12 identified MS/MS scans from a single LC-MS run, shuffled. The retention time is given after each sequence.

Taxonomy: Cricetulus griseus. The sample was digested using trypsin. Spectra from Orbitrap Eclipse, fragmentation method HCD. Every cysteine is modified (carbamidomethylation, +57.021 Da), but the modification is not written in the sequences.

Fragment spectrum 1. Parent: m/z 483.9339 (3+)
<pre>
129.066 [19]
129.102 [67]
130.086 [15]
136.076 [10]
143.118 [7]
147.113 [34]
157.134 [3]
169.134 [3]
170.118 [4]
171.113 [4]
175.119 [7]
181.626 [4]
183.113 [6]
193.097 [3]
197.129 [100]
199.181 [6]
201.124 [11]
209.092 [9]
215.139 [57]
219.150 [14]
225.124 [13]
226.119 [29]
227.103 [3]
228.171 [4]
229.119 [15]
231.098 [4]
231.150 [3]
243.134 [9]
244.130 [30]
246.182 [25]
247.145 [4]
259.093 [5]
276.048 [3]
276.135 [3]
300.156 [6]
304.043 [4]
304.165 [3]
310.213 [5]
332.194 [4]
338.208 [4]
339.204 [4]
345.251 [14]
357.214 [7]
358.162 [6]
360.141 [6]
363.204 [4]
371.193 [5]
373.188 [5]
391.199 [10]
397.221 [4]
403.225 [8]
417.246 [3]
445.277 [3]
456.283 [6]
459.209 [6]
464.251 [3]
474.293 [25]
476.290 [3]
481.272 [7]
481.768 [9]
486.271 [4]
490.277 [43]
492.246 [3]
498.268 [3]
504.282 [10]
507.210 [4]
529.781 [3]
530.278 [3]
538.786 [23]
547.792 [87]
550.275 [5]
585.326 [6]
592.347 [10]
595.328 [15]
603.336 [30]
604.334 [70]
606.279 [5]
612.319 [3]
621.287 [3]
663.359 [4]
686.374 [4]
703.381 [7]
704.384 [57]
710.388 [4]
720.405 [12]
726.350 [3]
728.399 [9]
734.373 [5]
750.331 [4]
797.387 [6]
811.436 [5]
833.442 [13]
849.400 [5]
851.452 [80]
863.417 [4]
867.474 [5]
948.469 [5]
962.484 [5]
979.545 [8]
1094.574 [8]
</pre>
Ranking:
* EIIDKFTEEVVK, 99%
Explained peaks:
547.792,y9^2+
851.452,y7
604.334,y10^2+
129.102,y1-18
704.384,y6
215.139,a2
490.277,y8^2+
147.113,y1
244.130,internal DK
603.336,y5
246.182,y2
474.293,y4
538.786,y9-18^2+
595.328,y10-18^2+
130.086,y1-17
229.119,internal ID
345.251,y3
833.442,y7-18
225.124,b2-18
201.124,internal ID-28
504.282,internal IDKF
391.199,internal DKF
728.399,b6-18
481.768,y8-17^2+
243.134,b2
979.545,y8
1094.574,y9
403.225,y10^3+
481.272,y8-18^2+
357.214,internal IDK
585.326,y5-18
456.283,y4-18
360.141,internal TEE
459.209,internal TEEV
358.162,internal EEV
259.093,internal EE
338.208,b3-18
507.210,internal FTEE
686.374,y6-18
228.171,y2-18
231.098,internal TE
492.246,internal DKFT
tR = 62.8 min

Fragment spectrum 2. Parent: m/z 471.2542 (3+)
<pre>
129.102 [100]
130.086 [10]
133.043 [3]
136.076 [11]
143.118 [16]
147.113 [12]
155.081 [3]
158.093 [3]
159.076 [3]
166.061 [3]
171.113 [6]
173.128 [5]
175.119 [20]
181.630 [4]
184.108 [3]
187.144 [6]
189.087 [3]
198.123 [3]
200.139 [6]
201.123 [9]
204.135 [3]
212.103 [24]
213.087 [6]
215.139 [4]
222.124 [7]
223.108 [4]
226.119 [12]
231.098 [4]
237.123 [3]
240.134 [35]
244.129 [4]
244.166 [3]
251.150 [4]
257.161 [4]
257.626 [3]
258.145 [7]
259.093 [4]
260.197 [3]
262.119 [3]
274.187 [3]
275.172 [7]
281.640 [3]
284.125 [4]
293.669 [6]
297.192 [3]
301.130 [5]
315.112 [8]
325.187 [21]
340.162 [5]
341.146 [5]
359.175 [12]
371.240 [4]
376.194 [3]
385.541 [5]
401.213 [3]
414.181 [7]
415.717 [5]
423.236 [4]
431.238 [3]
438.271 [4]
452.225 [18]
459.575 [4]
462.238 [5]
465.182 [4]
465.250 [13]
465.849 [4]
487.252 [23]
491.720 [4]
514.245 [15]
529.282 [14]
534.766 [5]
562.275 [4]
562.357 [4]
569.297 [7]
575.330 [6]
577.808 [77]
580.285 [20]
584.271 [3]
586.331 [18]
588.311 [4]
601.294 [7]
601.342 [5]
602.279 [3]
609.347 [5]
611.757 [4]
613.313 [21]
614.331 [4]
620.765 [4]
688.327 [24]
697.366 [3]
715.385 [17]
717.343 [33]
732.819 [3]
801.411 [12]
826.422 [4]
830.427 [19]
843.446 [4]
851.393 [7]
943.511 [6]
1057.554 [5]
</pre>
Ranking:
* EKPNILHQGGYR, 99%
Explained peaks:
577.808,y10^2+
240.134,b2-18
717.343,y6
325.187,internal PNI
580.285,y5
175.119,y1
830.427,y7
452.225,y4
529.282,y9^2+
465.250,parent-18^3+
359.175,y6^2+
226.119,b4-18^2+
136.076,imm Y
258.145,b2
569.297,y10-17^2+
575.330,internal PNILH
943.511,y8
1057.554,y9
385.541,y10^3+
415.717,y7^2+
438.271,internal PNIL
158.093,y1-17
tR = 22.3 min

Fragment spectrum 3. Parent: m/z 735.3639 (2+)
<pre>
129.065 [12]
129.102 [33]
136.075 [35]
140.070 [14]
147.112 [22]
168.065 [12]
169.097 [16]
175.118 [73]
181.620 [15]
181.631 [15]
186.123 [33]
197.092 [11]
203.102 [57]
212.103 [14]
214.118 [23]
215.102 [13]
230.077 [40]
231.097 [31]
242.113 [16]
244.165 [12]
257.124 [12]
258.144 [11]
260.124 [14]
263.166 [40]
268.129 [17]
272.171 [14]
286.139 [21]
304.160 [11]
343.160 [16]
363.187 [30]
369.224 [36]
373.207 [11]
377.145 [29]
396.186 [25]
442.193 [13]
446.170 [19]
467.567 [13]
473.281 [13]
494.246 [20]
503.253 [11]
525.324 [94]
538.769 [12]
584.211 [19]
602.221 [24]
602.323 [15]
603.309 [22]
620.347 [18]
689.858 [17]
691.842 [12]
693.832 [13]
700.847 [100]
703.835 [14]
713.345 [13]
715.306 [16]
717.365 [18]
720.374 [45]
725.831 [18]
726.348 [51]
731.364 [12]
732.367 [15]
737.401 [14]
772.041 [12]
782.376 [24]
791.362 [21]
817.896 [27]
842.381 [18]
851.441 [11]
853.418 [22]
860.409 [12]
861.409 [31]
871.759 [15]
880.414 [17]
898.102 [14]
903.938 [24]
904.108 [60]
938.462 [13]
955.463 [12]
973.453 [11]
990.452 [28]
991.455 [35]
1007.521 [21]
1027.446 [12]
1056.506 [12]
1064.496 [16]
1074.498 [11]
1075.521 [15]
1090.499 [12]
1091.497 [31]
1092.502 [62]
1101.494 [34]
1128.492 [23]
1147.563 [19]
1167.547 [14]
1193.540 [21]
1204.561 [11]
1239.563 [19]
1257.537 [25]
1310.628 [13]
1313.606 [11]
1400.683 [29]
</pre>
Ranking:
* [Acetyl]-ATACSSLPDRPPR, 99%
Explained peaks:
525.324,y4
175.118,y1
726.348,parent-18^2+
720.374,y6-17
369.224,y3
1101.494,b10
602.221,b6-18
1007.521,y9-17
286.139,b3
446.170,b4
268.129,b3-18
715.306,b7-18
737.401,y6
272.171,y2
1167.547,y10-17
215.102,b2
258.144,a3
197.092,b2-18
Likely also present: NDFTEEEEAQVR, charge 2, m/z 733.83; its peaks: b2 230.077, b3 377.145, y4 473.281, y5 602.323, y6 731.364, y7 860.409, y9 1090.499
tR = 41.6 min

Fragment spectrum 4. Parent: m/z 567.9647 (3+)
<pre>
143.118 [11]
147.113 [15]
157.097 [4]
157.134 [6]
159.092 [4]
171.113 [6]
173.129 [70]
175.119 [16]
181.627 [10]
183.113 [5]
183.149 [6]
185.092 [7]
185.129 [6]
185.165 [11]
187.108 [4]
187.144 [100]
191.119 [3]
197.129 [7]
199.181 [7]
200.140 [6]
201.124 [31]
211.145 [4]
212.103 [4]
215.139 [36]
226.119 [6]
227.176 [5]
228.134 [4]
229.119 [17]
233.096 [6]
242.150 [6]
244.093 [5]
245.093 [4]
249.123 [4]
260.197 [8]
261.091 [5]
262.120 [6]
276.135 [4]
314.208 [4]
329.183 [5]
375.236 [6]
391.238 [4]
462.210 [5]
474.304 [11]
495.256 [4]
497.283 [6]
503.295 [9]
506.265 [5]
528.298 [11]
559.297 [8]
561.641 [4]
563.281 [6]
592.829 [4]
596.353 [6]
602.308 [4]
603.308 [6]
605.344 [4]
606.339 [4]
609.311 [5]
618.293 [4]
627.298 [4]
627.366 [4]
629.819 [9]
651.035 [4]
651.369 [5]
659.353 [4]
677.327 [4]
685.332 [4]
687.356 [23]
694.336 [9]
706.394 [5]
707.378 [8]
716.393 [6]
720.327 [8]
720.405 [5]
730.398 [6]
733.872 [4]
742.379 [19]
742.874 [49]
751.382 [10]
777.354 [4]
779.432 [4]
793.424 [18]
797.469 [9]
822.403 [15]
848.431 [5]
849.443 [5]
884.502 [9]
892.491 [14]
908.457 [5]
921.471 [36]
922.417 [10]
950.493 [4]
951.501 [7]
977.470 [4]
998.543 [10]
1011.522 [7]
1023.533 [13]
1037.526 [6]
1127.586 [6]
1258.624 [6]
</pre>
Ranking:
* SIQGVGHMVSTMVLSR, 99%
Explained peaks:
173.129,a2
742.874,y14-17^2+
201.124,b2
687.356,y13^2+
742.379,y14-18^2+
793.424,y7
175.119,y1
892.491,y8
1023.533,y9
474.304,y4
751.382,y14^2+
375.236,y3
609.311,y11^2+
706.394,y6
329.183,b3
183.113,b2-18
605.344,y5
tR = 69.9 min

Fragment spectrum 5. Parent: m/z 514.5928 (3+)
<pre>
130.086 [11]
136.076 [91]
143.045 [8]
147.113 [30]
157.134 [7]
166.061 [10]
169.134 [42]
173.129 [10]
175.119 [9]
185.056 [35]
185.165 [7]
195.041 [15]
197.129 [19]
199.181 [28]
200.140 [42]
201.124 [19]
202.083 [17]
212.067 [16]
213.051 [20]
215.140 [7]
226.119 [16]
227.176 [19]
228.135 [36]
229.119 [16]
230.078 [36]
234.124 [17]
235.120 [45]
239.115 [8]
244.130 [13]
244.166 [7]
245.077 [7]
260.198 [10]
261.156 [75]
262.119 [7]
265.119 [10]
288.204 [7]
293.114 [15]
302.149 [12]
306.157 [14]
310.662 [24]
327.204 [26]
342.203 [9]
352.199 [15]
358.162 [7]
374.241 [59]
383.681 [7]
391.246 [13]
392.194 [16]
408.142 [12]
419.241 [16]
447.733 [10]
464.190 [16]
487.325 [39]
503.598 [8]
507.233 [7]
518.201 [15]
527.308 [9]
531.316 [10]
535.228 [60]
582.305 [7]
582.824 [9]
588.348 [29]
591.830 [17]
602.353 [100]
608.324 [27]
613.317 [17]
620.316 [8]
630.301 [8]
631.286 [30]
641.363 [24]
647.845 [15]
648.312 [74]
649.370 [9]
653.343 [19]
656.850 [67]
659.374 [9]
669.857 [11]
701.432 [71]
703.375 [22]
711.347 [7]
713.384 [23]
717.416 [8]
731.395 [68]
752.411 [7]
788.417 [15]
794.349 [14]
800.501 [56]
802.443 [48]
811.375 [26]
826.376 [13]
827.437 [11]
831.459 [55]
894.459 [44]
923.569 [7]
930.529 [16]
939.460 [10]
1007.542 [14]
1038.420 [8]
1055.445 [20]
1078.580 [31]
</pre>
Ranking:
* DNPHAIYEDLINK, 99%
Explained peaks:
602.353,y5
136.076,imm Y
261.156,y2
648.312,b6
731.395,y6
656.850,y11^2+
535.228,b5
374.241,y3
235.120,internal PH
894.459,y7
200.140,internal IN-28
487.325,y4
228.135,internal IN
230.078,b2
1078.580,y9
631.286,b6-17
147.113,y1
199.181,internal LI-28
608.324,y10^2+
811.375,b7
713.384,y6-18
1055.445,b9
213.051,b2-17
201.124,internal DL-28
227.176,internal LI
202.083,a2
464.190,b4
229.119,internal DL
212.067,b2-18
419.241,internal PHAI
647.845,y11-18^2+
518.201,b5-17
293.114,internal YE
306.157,internal PHA
794.349,b7-17
1007.542,y8
244.130,y2-17
408.142,internal YED
130.086,y1-17
447.733,y7^2+
265.119,internal YE-28
342.203,internal DLI
620.316,a6
1038.420,b9-17
630.301,b6-18
358.162,internal EDL
507.233,a5
245.077,internal ED
244.166,y4^2+
711.347,internal PHAIYE
582.305,internal PHAIY
Likely also present: THLPGFVEQAEALK, charge 3, m/z 513.94; its peaks: b2 239.115, y2 260.198, b3 352.199, y5 531.316, b6 653.343, y6 659.374, b7 752.411, y7 788.417
tR = 61.7 min

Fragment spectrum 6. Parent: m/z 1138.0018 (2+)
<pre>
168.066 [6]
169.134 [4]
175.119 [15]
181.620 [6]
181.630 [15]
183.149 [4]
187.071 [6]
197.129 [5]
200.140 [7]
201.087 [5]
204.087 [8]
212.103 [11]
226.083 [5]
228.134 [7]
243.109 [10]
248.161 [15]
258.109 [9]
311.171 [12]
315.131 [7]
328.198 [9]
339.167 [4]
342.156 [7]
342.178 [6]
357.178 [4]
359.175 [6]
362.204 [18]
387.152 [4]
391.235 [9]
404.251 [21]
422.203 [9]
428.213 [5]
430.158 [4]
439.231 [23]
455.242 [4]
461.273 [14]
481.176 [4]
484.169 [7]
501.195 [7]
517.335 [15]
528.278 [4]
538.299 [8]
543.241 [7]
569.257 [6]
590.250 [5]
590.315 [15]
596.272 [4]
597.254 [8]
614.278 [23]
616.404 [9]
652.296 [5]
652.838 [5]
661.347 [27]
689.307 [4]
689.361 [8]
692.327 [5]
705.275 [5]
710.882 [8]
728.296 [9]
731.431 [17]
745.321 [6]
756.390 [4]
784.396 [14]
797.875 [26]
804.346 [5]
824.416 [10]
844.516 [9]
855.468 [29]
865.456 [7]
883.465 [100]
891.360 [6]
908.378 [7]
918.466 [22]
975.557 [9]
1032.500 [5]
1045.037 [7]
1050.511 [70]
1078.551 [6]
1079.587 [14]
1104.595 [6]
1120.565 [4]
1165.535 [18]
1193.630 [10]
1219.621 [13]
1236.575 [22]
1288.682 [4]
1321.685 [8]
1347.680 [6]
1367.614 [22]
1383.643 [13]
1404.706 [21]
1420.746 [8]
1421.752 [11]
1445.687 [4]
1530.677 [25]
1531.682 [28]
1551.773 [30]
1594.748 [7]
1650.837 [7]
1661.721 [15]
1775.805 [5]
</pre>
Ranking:
* ADAENLMYMADPESFEVNTK, 99%
Explained peaks:
1050.511,y9
1531.682,y13 iso1
1530.677,y13
614.278,b6
1236.575,y11
1367.614,y12
362.204,y3
1165.535,y10
248.161,y2
590.315,y5
1661.721,y14
461.273,y4
824.416,y7
728.296,b7-17
258.109,b3
597.254,b6-17
315.131,internal AEN
501.195,b5
484.169,b5-17
908.378,b8
891.360,b8-17
187.071,b2
745.321,b7
359.175,internal NLM
1032.500,y9-18
590.250,internal PESFE
428.213,internal AENL
596.272,b6-18
481.176,internal YMAD
357.178,internal ENL
387.152,b4
339.167,internal ENL-18
430.158,internal DAEN
tR = 91.5 min

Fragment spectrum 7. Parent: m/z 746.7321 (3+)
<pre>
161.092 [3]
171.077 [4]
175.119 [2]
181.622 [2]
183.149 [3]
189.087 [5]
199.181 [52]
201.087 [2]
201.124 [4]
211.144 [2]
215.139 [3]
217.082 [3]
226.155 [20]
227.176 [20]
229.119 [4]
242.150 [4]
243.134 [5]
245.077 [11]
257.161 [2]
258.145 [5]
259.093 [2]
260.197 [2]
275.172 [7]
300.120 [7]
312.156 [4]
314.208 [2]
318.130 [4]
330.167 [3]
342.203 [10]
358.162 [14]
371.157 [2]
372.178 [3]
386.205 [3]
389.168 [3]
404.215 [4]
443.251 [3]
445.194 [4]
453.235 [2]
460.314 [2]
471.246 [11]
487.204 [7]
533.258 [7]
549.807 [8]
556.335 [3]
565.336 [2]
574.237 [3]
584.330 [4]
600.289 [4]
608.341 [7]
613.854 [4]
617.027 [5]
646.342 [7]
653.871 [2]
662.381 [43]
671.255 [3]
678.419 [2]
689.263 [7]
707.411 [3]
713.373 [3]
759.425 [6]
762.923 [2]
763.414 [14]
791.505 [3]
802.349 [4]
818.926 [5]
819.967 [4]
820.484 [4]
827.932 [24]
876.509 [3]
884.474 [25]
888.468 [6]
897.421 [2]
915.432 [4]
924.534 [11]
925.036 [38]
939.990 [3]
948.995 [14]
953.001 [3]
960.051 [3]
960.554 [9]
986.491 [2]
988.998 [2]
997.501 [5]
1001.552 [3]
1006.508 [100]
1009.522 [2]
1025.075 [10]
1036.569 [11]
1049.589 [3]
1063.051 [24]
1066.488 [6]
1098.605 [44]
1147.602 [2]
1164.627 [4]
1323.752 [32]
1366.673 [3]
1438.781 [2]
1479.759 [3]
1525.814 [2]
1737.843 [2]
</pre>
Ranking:
* LLDELESDPKPLEIIEEQK, 99%
Explained peaks:
1006.508,y17^2+
199.181,a2
1098.605,y9
662.381,y11^2+
1323.752,y11
884.474,y15^2+
827.932,y14^2+
1063.051,y18^2+
226.155,internal PK
227.176,b2
948.995,y16^2+
763.414,y13^2+
358.162,internal LDE
471.246,b4
245.077,internal DE
342.203,b3
549.807,y9^2+
533.258,y4
646.342,y5
300.120,internal SDP
487.204,internal DELE
275.172,y2
888.468,y7
759.425,y6
243.134,internal EL
258.145,y2-17
997.501,y17-18^2+
189.087,internal ES-28
818.926,y14-18^2+
404.215,y3
915.432,b8
613.854,y10^2+
312.156,internal LES-18
201.124,internal LD-28
229.119,internal LD
584.330,b5
445.194,internal LESD
217.082,internal ES
556.335,a5
939.990,y16-18^2+
443.251,a4
372.178,internal ELE
330.167,internal LES
1001.552,y8
1479.759,b13
183.149,internal PL-28
713.373,b6
386.205,y3-18
215.139,internal EL-28
453.235,b4-18
1525.814,y13
211.144,internal PL
565.336,internal PKPLE
314.208,a3
678.419,internal PKPLEI
897.421,b8-18
257.161,y2-18
1438.781,y12
653.871,y11-17^2+
259.093,internal EE
tR = 84.7 min

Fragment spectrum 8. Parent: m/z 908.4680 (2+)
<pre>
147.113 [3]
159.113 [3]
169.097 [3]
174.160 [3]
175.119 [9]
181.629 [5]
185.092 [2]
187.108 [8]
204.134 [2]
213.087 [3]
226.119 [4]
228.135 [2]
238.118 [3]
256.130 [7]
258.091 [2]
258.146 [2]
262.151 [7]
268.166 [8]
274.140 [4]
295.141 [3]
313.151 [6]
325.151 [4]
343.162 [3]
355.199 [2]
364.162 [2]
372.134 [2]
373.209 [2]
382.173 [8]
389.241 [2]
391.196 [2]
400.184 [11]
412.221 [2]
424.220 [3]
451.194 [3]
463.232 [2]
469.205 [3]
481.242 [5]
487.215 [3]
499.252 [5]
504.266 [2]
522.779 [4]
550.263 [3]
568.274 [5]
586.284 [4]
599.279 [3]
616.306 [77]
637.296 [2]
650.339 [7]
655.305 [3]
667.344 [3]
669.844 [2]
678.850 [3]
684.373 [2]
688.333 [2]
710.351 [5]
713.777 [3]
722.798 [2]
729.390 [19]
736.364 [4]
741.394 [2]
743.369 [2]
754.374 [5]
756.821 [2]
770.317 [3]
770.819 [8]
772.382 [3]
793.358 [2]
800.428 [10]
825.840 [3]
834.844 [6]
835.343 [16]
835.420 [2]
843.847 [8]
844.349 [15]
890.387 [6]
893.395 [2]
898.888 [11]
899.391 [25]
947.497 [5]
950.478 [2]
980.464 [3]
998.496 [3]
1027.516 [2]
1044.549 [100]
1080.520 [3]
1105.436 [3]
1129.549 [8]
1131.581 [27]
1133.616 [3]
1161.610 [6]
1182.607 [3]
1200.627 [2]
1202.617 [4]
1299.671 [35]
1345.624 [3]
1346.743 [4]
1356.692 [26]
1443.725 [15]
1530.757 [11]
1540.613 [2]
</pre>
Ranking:
* VSVSSGPASPFALPQESR, 99%
Explained peaks:
1044.549,y9
616.306,y5
1299.671,y12
1131.581,y10
1356.692,y13
729.390,y6
1443.725,y14
1530.757,y15
800.428,y7
175.119,y1
268.166,b3-18
187.108,b2
256.130,internal PAS
262.151,y2
650.339,y12^2+
313.151,internal SGPA
754.374,b9-18
499.252,b6-18
947.497,y8
274.140,internal SVS
1202.617,y11
226.119,internal PQ
522.779,y9^2+
599.279,y5-17
678.850,y13^2+
772.382,b9
1182.607,b13-18
159.113,a2
998.496,b11-18
169.097,b2-18
667.344,b8-18
238.118,internal PAS-18
355.199,b4-18
373.209,b4
391.196,y3
1027.516,y9-17
1200.627,b13
185.092,internal SP
669.844,y13-18^2+
tR = 67.9 min

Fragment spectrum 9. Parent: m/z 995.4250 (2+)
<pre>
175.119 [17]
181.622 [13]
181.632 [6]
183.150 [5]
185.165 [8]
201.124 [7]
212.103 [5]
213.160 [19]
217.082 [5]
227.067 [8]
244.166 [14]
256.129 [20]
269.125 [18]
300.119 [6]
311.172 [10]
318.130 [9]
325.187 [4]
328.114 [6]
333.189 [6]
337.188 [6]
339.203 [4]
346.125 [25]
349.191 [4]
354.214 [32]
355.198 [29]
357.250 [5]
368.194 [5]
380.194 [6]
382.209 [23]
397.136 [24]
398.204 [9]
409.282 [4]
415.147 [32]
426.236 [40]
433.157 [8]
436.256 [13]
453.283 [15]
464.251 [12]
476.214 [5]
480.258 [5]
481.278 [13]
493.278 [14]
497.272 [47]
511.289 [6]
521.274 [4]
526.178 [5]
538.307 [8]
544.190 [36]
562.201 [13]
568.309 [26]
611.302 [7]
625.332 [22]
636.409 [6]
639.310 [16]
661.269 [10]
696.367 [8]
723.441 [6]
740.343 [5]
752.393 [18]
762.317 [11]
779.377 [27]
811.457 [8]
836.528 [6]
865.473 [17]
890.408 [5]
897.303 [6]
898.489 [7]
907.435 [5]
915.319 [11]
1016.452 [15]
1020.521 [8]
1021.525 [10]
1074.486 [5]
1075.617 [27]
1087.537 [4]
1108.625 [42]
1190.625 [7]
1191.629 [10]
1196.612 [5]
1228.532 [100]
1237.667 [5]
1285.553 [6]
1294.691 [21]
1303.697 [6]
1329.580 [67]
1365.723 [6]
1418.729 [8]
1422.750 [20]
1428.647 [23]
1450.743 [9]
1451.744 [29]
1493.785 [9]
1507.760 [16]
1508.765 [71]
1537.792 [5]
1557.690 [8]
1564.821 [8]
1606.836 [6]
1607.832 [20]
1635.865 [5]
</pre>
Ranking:
* [Acetyl]-SDTSEVTPDFEEMFASR, 99%
Explained peaks:
1228.532,y10
1329.580,y11
544.190,b5-18
415.147,b4-18
346.125,b3
1428.647,y12
175.119,y1
1016.452,y8
562.201,b5
762.317,b7
661.269,b6
318.130,a3
227.067,b2-18
1557.690,y13
433.157,b4
611.302,y5
333.189,y3
328.114,b3-18
480.258,y4
217.082,a2
740.343,y6
Likely also present: GPNIVGPYGILQPFADAMK, charge 2, m/z 994.52; its peaks: b3 269.125, y3 349.191, b4 382.209, b5 481.278, y7 779.377, y8 907.435, y9 1020.521, y11 1190.625, y13 1450.743, y14 1507.760, y15 1606.836
tR = 109.3 min

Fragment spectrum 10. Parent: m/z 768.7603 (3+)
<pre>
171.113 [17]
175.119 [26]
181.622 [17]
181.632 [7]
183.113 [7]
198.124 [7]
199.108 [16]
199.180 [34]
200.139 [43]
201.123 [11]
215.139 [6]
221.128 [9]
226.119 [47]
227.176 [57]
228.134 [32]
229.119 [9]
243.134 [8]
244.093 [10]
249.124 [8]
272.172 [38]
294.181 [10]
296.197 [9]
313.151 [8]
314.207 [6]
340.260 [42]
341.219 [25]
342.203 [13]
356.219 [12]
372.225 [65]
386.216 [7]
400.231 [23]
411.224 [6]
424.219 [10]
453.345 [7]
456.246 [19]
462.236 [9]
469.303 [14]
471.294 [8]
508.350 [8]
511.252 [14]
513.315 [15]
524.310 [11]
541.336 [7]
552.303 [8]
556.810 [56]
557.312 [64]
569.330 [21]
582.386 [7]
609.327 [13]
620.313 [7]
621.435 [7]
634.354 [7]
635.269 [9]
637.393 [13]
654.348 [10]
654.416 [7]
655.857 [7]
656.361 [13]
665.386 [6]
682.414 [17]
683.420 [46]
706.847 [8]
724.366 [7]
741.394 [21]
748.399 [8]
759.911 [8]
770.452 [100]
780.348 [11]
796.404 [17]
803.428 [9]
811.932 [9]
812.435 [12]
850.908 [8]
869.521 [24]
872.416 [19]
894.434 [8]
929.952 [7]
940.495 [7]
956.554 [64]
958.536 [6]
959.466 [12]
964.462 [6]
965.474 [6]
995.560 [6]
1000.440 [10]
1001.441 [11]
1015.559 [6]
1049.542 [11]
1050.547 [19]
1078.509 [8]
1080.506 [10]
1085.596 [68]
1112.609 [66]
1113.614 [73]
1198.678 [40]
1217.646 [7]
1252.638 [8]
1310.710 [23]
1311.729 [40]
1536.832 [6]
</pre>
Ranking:
* NLLDLLSPQPTPGPLNYVPQK, 99%
Explained peaks:
1113.614,y10 iso1
1112.609,y10
372.225,y3
557.312,y10^2+ iso1
556.810,y10^2+
200.139,a2
228.134,b2
341.219,b3
1310.710,y12
569.330,b5
456.246,b4
682.414,b6
342.203,internal LLD
812.435,y15^2+ iso1
424.219,internal PQPT
296.197,internal LLS-18
811.932,y15^2+
313.151,internal SPQ
552.303,b5-17
471.294,y4
748.399,y6
541.336,a5
634.354,y5
654.416,a6
655.857,y12^2+
1015.559,y9
958.536,y8
314.207,internal LLS
665.386,b6-17
Likely also present: LLLLESVSGLLQPR, charge 2, m/z 769.47; its peaks: y1 175.119, b2 227.176, y2 272.172, b3 340.260, y3 400.231, b4 453.345, y4 513.315, b5 582.386, y6 683.420, y7 770.452, y8 869.521, y9 956.554, y10 1085.596, y11 1198.678
tR = 109.2 min

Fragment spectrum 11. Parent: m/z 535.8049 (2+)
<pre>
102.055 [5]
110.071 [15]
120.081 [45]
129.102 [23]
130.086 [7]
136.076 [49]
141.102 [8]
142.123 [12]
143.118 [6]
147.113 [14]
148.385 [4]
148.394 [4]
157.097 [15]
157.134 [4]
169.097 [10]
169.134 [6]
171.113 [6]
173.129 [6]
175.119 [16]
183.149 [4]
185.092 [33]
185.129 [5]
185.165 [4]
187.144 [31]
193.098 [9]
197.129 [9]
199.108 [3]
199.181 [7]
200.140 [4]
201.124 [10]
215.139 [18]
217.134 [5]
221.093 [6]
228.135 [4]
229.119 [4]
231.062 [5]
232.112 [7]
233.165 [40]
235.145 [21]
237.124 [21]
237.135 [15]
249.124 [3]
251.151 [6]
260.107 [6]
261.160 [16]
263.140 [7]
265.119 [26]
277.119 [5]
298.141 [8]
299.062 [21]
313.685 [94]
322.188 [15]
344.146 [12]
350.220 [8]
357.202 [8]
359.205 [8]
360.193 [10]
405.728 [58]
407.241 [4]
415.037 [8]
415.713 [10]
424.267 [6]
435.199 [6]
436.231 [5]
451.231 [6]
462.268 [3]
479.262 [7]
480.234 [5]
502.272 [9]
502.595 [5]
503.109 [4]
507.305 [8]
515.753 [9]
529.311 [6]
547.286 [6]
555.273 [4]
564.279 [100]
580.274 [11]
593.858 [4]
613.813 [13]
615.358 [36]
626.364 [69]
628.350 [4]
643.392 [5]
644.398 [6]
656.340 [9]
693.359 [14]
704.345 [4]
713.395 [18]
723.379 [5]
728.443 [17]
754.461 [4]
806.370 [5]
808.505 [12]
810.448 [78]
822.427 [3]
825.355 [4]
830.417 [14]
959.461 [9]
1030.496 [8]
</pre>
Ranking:
* LFPSPGLPSR, 99%
Explained peaks:
313.685,y6^2+
810.448,y8
626.364,y6
405.728,y8^2+
120.081,imm F
233.165,a2
713.395,y7
261.160,b2
175.119,y1
359.205,y3
357.202,y7^2+
479.262,y9^2+
529.311,y5
tR = 59.0 min

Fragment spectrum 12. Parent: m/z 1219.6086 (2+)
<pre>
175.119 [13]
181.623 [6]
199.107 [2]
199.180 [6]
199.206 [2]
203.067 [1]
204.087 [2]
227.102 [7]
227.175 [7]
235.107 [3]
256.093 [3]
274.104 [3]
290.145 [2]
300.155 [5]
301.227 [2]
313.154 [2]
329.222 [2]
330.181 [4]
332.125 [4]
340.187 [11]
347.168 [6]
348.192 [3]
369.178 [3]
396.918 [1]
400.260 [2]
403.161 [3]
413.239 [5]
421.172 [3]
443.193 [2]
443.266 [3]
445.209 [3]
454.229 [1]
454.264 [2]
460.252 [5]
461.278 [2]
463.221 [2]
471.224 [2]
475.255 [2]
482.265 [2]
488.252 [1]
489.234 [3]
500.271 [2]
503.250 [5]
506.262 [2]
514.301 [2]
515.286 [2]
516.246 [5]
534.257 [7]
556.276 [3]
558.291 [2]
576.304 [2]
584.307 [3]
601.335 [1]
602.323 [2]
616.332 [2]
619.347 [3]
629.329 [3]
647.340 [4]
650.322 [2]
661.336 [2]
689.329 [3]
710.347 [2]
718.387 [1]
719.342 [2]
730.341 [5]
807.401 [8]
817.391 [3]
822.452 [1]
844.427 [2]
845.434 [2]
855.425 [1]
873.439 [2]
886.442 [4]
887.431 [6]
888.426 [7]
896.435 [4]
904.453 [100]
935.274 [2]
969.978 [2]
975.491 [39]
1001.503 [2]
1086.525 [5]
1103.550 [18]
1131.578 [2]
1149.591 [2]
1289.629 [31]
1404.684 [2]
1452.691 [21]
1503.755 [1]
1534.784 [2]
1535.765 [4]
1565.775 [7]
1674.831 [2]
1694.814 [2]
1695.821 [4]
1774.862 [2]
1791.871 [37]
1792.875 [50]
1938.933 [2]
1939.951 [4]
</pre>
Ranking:
* LLADSFPELYWQAPPSYLGDR, 99%
Explained peaks:
904.453,y8
1792.875,y15 iso1
975.491,y9
1791.871,y15
1289.629,y11
1452.691,y12
1103.550,y10
175.119,y1
340.187,internal PEL
807.401,y7
227.175,b2
1565.775,y13
227.102,internal PE
887.431,y8-17
347.168,y3
199.180,a2
1086.525,y10-17
503.250,internal PELY
460.252,y4
300.155,internal LAD
413.239,b4
647.340,b6
1695.821,y14 iso1
1939.951,y16 iso1
886.442,y8-18
896.435,y15^2+
235.107,internal SF
421.172,internal ADSF
629.329,b6-18
619.347,a6
256.093,internal ADS-18
689.329,internal PELYW
445.209,internal PPSY
817.391,internal PELYWQ
274.104,internal ADS
500.271,b5
1938.933,y16
1694.814,y14
558.291,internal PPSYL
873.439,b8
710.347,y6
1149.591,b10
290.145,y2
199.107,internal PE-28
482.265,b5-18
1131.578,b10-18
969.978,y16^2+
855.425,b8-18
203.067,internal DS
tR = 110.6 min